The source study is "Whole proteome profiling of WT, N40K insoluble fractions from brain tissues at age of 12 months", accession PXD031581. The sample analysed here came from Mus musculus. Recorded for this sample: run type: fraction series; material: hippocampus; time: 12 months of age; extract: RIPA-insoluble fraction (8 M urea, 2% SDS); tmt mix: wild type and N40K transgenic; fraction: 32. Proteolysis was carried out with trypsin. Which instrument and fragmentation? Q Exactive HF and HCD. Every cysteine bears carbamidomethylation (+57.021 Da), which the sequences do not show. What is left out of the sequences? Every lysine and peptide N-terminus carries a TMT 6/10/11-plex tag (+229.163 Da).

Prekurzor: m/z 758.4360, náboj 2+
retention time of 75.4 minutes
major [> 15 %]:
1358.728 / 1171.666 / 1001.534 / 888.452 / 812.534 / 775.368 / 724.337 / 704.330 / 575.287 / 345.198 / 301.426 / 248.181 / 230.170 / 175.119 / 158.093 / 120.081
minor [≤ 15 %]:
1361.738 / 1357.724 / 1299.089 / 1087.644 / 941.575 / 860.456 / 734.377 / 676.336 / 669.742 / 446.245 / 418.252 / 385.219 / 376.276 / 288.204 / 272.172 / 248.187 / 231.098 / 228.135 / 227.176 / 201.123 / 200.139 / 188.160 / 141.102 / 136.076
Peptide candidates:
1. DTEEALLINLR [very high, 99%]
Modifications: only the fixed ones; Elemental formula: C63[13C]4H115N16[15N]O22; Theoretical neutral mass: 1514.8507 Da; Precursor error: +4.4 ppm; Protein's organism: Mus musculus; Residues whose order the peaks leave open: I8-N9
Annotation:
mz,ion
175.119,y1
288.204,y2
812.534,y7
941.575,y8
1171.666,y10
345.198,b1
446.245,b2
575.287,b3
704.330,b4
775.368,b5
888.452,b6
1001.534,b7
158.093,y1-NH3
385.219,y3-NH3
418.252,a2
676.336,a4
860.456,a6
200.139,IN-CO internal
227.176,LL internal
228.135,IN internal
231.098,TE internal
230.170,cleaved tag